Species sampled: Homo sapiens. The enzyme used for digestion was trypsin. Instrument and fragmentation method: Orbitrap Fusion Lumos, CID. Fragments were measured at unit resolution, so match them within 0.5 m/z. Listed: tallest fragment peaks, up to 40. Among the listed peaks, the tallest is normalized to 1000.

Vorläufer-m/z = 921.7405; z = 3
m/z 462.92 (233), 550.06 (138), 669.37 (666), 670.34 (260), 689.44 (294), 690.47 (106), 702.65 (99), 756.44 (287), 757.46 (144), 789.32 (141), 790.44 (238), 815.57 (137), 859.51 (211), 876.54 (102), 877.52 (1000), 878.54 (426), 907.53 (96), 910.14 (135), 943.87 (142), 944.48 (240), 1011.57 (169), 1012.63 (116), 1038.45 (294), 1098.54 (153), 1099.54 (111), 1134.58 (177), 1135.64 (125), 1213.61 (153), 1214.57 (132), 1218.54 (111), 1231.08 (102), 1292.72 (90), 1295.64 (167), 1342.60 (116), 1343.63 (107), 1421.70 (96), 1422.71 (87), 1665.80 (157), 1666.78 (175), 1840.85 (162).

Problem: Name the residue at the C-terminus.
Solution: Arginine (R)

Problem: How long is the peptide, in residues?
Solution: A total of 24 residues.

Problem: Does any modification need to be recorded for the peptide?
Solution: Yes, specifically a TMT 6/10/11-plex tag on the N-terminus and carbamidomethylation on C9.

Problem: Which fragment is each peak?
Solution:
mz,ion
462.92,y8(2+)
550.06,y10(2+)
669.37,y5
670.34,y5 iso1
689.44,b5
690.47,b5 iso1
702.65,b12-H2O(2+)
756.44,y6
757.46,y6 iso1
790.44,b6
815.57,y15(2+)
859.51,b7-H2O
877.52,b7
878.54,b7 iso1
907.53,y8-NH3
943.87,y17(2+)
1011.57,y9
1012.63,y9 iso1
1098.54,y10
1099.54,y10 iso1
1134.58,b9
1135.64,b9 iso1
1213.61,y11
1214.57,y11 iso1
1292.72,b11
1342.60,y12
1343.63,y12 iso1
1421.70,b12
1422.71,b12 iso1
1665.80,b14
1666.78,b14 iso1

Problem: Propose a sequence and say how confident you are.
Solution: (+229.16)-VSTGDTSPC(+57.02)GTEEDSSPASPMHER [high]